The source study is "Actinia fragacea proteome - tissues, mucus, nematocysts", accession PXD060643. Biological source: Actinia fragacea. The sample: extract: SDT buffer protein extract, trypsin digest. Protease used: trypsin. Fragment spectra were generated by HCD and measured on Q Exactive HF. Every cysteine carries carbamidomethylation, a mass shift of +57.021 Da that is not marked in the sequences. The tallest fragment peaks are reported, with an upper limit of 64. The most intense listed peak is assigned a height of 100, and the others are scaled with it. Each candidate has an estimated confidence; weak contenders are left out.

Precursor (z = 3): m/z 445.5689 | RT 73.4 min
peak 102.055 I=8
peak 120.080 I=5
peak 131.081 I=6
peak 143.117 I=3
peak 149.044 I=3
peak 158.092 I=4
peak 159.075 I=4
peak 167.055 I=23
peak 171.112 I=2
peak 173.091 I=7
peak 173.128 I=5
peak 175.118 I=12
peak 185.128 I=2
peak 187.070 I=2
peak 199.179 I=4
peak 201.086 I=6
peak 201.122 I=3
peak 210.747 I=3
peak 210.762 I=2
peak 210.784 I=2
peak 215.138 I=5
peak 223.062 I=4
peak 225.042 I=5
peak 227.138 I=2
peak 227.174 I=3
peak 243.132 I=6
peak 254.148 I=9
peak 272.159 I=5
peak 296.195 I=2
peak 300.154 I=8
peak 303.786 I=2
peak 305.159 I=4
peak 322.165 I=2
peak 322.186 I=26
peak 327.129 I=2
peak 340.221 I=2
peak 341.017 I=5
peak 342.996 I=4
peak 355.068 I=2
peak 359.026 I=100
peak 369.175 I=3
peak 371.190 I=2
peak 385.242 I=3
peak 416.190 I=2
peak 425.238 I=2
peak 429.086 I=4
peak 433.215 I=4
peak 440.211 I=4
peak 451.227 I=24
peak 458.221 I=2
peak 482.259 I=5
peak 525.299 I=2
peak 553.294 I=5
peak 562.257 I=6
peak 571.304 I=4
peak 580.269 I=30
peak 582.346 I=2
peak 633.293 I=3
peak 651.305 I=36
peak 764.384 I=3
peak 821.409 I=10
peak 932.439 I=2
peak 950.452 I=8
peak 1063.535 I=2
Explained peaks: 175.118 y1, 322.186 y2, 451.227 y3, 580.269 y4, 651.305 y5, 764.384 y6, 821.409 y7, 950.452 y8, 1063.535 y9, 159.075 b2, 272.159 b3, 385.242 b4, 571.304 b6, 158.092 y1-NH3, 305.159 y2-NH3, 433.215 y3-H2O, 562.257 y4-H2O, 633.293 y5-H2O, 932.439 y8-H2O, 254.148 b3-H2O, 553.294 b6-H2O, 131.081 a2, 143.117 internal GL-CO, 171.112 internal GL, 173.091 internal AE-CO, 173.128 internal SI-CO, 185.128 internal LA, 187.070 internal EG, 199.179 internal IL-CO, 201.086 internal AE, 201.122 internal SI, 215.138 internal LE-CO, 227.174 internal IL, 243.132 internal LE, 300.154 internal LEG, 371.190 internal EGLA, 102.055 Imm-E, 120.080 Imm-F
Suggested sequence: ASILEGLAEEFR
Confidence: almost certain, 99%
PTMs: none; Molecular formula: C59H95N15O20; Theoretical neutral mass: 1333.6878 Da; Share of listed intensity explained: 60%; Bond coverage: 10 of 11; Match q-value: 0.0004; From protein: RNA-binding protein 25-like isoform X1 (LOC116309075, A0A6P8J6Q8); Position in protein: 201-212; Neutral mass: 1333.685 Da